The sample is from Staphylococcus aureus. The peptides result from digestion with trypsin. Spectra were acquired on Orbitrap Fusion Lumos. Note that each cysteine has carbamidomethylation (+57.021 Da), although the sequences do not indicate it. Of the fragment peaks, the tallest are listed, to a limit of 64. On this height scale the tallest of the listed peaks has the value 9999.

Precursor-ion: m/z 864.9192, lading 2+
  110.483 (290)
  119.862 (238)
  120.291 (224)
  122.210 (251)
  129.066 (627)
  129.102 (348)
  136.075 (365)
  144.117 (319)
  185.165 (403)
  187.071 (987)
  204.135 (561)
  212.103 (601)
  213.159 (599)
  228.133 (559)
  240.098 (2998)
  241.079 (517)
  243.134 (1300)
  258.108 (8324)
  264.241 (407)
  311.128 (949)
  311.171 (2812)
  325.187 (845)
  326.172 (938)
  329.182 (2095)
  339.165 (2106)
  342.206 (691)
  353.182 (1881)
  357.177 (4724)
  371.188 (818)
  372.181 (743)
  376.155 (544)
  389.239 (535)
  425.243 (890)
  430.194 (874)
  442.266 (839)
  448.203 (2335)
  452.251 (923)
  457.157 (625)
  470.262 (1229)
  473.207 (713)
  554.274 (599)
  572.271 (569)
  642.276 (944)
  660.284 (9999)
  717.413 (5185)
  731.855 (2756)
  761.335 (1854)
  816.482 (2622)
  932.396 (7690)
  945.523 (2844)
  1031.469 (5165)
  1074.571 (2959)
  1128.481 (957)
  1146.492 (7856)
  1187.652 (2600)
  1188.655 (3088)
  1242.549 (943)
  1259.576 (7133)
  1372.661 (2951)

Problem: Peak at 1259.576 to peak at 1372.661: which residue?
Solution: gap=113.085; residue=leucine or isoleucine (L/I); residue mass=113.084

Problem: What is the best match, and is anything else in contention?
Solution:
  EGAVIIDVGNTPDEDGK (99%)

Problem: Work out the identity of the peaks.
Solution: y2 = 204.135, y4 = 448.203, y6 = 660.284, y7 = 761.335, y9 = 932.396, y10 = 1031.469, y11 = 1146.492, y12 = 1259.576, y13 = 1372.661, b2 = 187.071, b3 = 258.108, b4 = 357.177, b5 = 470.262, y1-H2O = 129.102, y4-H2O = 430.194, y6-H2O = 642.276, y11-H2O = 1128.481, y12-NH3 = 1242.549, b3-H2O = 240.098, b4-H2O = 339.165, b5-H2O = 452.251, a4 = 329.182, a5 = 442.266, internal GA = 129.066, internal VI-CO = 185.165, internal VI = 213.159, internal GAV = 228.133, internal PDED = 457.157